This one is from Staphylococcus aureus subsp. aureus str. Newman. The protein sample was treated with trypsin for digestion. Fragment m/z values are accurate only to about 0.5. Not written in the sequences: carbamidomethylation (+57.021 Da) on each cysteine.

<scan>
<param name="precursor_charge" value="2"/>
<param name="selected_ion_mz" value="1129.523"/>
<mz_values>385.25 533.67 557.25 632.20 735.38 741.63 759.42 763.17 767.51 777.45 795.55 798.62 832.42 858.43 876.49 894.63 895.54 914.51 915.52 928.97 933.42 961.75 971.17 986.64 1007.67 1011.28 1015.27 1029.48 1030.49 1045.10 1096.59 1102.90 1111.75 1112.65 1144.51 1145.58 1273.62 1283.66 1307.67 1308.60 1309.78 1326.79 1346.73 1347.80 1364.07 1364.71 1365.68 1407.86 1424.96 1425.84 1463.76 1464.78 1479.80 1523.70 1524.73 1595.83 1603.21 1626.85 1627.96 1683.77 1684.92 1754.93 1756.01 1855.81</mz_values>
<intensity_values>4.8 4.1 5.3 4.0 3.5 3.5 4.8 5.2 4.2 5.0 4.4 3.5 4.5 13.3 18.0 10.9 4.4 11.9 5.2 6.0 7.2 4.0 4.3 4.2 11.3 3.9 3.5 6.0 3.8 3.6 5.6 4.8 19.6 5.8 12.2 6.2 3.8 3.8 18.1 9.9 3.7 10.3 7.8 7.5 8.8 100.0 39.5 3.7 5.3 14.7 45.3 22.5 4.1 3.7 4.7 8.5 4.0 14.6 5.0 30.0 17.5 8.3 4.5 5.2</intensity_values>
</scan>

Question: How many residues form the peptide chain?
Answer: 21 amino acid residues.

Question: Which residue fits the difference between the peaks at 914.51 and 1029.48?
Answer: It works out to 114.97, which fits aspartate (D) (residue mass 115.03).

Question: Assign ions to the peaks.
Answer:
* 914.51 = y8
* 1029.48 = y9
* 1144.51 = y10
* 1307.67 = y11
* 1364.71 = y12
* 1463.76 = y13
* 1626.85 = y14
* 1683.77 = y15
* 1754.93 = y16
* 1007.67 = y19^2
* 795.55 = b8
* 894.63 = b9
* 1346.73 = y12-H2O
* 557.25 = b6-H2O
* 777.45 = b8-H2O
* 876.49 = b9-H2O
* 1096.59 = b11-H2O
* 1326.79 = b13-H2O
* 767.51 = a8
* 895.54 = b9 M+1
* 915.52 = y8 M+1
* 1030.49 = y9 M+1
* 1145.58 = y10 M+1
* 1308.60 = y11 M+1
* 1347.80 = y12-H2O M+1
* 1365.68 = y12 M+1
* 1464.78 = y13 M+1
* 1627.96 = y14 M+1
* 1684.92 = y15 M+1
* 1756.01 = y16 M+1

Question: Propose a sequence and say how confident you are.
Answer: MIGTTAGYVGYDDNSNTLTEK(+8.01) (prob. 99%)

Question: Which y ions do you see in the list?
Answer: y8, y9, y10, y11, y12, y13, y14, y15, y16 and y19.

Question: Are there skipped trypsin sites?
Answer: No missed cleavages.

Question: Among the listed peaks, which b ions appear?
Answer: b8 and b9.

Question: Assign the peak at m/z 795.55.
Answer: The annotation at m/z 795.55 is b8, which stands for the first 8 residues (MIGTTAGY), charge 1+.